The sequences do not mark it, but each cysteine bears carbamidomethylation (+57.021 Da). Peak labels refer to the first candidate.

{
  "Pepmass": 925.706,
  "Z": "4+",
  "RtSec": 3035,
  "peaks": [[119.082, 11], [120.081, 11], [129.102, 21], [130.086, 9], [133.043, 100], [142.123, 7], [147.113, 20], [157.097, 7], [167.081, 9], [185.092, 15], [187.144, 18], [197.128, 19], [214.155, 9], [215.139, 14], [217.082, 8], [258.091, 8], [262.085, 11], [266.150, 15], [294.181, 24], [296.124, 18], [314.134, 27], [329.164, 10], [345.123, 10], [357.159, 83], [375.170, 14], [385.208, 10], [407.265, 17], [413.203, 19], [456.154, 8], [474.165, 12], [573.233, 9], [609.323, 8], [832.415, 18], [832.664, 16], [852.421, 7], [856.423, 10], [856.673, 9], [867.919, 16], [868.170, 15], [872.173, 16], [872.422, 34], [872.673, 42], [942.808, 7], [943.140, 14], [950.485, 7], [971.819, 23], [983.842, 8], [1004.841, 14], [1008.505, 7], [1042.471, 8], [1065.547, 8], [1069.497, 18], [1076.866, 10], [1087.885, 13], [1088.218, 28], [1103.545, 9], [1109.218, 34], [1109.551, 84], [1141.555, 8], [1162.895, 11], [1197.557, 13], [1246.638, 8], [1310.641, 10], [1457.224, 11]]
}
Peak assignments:
y1 147.113
y2 294.181
y3 407.265
y5 609.323
y9 1069.497
y10 1197.557
y11 1310.641
y21+++ 852.421
y24+++ 942.808
y25++ 1457.224
y25+++ 971.819
y26+++ 1004.841
y28+++ 1076.866
y29+++ 1109.218
y30++++ 872.173
b2 215.139
b3 375.170
y1-H2O 129.102
y1-NH3 130.086
y11-CH4SO 1246.638
b2-H2O 197.128
b3-H2O 357.159
a2 187.144
int. PSE-H2O 296.124
int. PSE 314.134
int. CPS 345.123
int. PSEV 413.203
int. CPSE 474.165
immonium F 120.081
immonium C(cam) 133.043
y30++++ isotope 872.422
y30++++ 2nd isotope 872.673
y24+++ isotope 943.140
y29+++ isotope 1109.551
Best candidate: LTCPSEVSGTILQEREFEANKLQGM(ox)QQSDLFK, 90%
Theoretical neutral mass: 3698.7920 Da | Share of listed intensity explained: 71% | Backbone bonds with an ion: 14 of 31 | Source protein: Muscular LMNA-interacting protein (MLIP, Q5VWP3)

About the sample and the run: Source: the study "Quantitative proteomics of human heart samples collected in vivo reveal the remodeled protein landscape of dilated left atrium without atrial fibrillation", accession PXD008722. Source organism: Homo sapiens. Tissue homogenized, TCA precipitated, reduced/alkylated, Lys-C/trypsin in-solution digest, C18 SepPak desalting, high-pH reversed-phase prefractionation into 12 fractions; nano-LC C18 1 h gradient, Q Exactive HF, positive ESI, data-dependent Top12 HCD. Conditions of this sample: material: right atrium biopsy; clinical group: mitral valve regurgitation; fraction: 11. For digestion, trypsin was used. Dissociation method: HCD.